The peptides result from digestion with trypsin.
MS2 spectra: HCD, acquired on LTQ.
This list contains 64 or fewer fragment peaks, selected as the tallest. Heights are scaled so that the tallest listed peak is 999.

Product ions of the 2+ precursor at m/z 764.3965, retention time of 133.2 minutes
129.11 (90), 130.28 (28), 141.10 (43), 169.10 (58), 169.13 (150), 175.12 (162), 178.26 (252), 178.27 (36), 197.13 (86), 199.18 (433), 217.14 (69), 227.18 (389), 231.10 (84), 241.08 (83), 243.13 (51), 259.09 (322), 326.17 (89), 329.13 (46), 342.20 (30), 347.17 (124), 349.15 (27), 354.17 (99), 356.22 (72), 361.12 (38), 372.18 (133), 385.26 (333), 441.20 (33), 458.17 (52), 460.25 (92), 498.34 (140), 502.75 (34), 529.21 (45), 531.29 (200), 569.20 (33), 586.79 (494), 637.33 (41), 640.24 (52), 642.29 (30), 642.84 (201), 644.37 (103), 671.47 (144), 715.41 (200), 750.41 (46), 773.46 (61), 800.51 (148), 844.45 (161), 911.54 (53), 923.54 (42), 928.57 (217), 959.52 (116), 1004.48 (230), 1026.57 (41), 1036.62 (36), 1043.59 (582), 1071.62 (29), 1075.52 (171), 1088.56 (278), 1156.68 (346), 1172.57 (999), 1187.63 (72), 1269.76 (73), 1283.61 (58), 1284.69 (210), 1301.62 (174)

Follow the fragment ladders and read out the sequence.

The neutral mass calculated from the precursor m/z 764.3965 and charge 2+ is 1526.778 Da.

For the y series, read from the C-terminus and start from water plus a proton (19.018):
y1 175.12: +156.10 = R
y3 347.17: +172.05 = possibly D + G (order not shown)
y4 460.25: +113.08 = L/I
y5 531.29: +71.04 = A
y7 715.41: +184.12 = possibly A + L/I (order not shown)
y8 844.45: +129.04 = E
y9 1004.48: +160.03 = C(+57.02)
y10 1075.52: +71.04 = A
y11 1172.57: +97.05 = P
y12 1301.62: +129.05 = E
Intact peptide (MH+) less the final y ion: 226.17 = a mass that would fit L/I + L/I

b series, N-terminal residue first, counted from a proton (1.007):
b2 227.18: +226.17 = a mass that would fit L/I + L/I
b3 356.22: +129.04 = E

These singly charged ions give only part of the sequence: {226.17}EPAC[Carbamidomethyl]E{184.12}AL{172.05}R. Each L may be isoleucine.

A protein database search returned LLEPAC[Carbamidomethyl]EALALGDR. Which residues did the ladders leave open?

226.17 = LL (calculated 226.168)
184.12 = AL (calculated 184.121)
172.05 = GD (calculated 172.048)
Its calculated mass is 1526.776 Da, and the precursor gives 1526.778.

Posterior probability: 99%
Peak identities: 1172.57 y11 | 586.79 y11^2 | 199.18 a2 | 227.18 b2 | 1004.48 y9 | 715.41 y7 | 531.29 y5 | 1301.62 y12 | 1075.52 y10 | 175.12 y1 | 844.45 y8 | 347.17 y3 | 460.25 y4 | 356.22 b3 | 169.10 int(PA) | 1283.61 y12-H2O | 458.17 int(EPAC[Carbamidomethyl]) | 243.13 int(LE) | 329.13 int(PAC[Carbamidomethyl]) | 529.21 int(PAC[Carbamidomethyl]EA) | 141.10 int(PA-CO) | 361.12 int(AC[Carbamidomethyl]E) | 502.75 y9^2 | 642.29 int(PAC[Carbamidomethyl]EAL)